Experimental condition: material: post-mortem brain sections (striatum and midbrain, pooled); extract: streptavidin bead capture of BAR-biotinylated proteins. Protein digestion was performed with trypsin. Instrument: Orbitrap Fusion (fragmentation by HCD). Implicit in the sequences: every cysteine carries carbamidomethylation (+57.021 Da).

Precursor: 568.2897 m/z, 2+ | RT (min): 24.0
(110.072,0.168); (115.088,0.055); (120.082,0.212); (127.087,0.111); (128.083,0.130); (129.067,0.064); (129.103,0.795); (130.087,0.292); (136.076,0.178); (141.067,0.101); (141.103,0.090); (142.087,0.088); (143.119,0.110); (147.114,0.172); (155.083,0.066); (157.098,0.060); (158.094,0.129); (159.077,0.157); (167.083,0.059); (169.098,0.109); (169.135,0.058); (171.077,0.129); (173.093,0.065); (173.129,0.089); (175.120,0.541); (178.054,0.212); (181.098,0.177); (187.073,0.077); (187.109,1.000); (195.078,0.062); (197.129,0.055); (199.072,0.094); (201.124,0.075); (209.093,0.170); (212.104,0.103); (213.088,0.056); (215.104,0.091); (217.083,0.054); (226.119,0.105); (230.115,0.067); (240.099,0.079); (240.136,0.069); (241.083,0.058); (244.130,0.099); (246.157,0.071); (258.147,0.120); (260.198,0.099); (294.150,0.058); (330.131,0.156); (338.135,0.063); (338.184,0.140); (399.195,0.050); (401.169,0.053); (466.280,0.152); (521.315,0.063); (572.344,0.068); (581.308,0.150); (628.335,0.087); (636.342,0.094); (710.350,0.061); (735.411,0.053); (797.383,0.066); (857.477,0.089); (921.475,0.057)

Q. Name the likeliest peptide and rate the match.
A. DVDAVDKVM[Oxidation]K
Confidence: 0.99

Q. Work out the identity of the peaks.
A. {"y1-H2O": 129.103, "y1-NH3": 130.087, "y1": 147.114, "a2": 187.109, "b2": 215.104, "y2": 294.150, "b3": 330.131, "b4": 401.169, "y4": 521.315, "y5-CH4SO": 572.344, "y5": 636.342, "y6": 735.411, "y8-CH4SO": 857.477, "y8": 921.475}

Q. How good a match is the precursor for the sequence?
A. The calculated m/z is 568.2868, so the error is +5.1 ppm.

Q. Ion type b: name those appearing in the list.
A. b2, b3 and b4.

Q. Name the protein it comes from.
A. Protein S100-A1 (S100A1, P23297), residues 51 to 60.